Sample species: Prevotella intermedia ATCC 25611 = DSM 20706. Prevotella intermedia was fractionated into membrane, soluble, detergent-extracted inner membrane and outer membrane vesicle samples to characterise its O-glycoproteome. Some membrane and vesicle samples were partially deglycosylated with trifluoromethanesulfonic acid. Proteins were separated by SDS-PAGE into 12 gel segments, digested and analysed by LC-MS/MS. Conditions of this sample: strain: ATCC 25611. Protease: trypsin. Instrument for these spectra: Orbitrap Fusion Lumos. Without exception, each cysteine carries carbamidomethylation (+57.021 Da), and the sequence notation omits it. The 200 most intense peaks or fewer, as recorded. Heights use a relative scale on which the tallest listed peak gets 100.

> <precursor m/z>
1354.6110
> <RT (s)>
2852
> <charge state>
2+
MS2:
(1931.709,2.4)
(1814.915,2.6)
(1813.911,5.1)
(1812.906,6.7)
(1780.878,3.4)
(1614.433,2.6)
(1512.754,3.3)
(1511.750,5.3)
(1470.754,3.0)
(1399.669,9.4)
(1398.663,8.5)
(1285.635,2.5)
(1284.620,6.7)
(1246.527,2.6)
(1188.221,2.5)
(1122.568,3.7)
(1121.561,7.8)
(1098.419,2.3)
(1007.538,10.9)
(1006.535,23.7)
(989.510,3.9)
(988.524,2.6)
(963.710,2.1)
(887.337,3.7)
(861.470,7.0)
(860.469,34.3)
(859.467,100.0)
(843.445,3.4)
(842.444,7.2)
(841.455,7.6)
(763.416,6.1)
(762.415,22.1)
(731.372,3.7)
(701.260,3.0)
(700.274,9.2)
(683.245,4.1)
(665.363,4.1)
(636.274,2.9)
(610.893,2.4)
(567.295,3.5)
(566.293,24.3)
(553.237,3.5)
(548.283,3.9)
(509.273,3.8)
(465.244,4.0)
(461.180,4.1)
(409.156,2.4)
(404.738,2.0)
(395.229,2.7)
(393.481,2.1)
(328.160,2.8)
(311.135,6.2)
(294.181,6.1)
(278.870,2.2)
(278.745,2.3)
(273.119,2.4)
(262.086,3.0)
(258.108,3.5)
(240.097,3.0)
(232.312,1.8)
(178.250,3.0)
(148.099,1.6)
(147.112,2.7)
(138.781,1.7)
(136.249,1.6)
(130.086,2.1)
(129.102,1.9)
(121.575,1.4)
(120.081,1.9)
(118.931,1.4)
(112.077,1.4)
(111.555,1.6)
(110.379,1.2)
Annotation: 120.081 is imm(F); 129.102 is y1-H2O; 130.086 is y1-NH3; 147.112 is y1; 240.097 is b2-H2O; 258.108 is b2; 262.086 is internal-NM[+15.9949]; 273.119 is internal-GNT; 294.181 is y2; 311.135 is b3-H2O; 328.160 is internal-QAQ; 395.229 is y3; 409.156 is internal-NM[+15.9949]F; 461.180 is internal-AQNM[+15.9949]; 465.244 is internal-PPVGN; 509.273 is y4; 548.283 is y5-H2O; 553.237 is b5-H2O; 566.293 is y5; 567.295 is y5 M+1; 665.363 is y6; 700.274 is b6-H2O; 701.260 is b6-NH3; 762.415 is y7; 763.416 is y7 M+1; 841.455 is y8-H2O; 842.444 is y8-NH3; 843.445 is y8-NH3 M+1; 859.467 is y8; 860.469 is y8 M+1; 861.470 is y8 M+2; 988.524 is y9-H2O; 989.510 is y9-NH3; 1006.535 is y9; 1007.538 is y9 M+1; 1121.561 is y10; 1122.568 is y10 M+1; 1284.620 is y11; 1285.635 is y11 M+1; 1398.663 is y12; 1399.669 is y12 M+1; 1511.750 is y13; 1512.754 is y13 M+1
Peptide: EQAQNM[+15.9949]FGM[+15.9949]QLNYDFPPVGNTFK
ID confidence: near certain, 99%
Mods: oxidation on M6 and oxidation on M9 | Theoretical neutral mass: 2707.2047 Da | Error: +1.0 ppm | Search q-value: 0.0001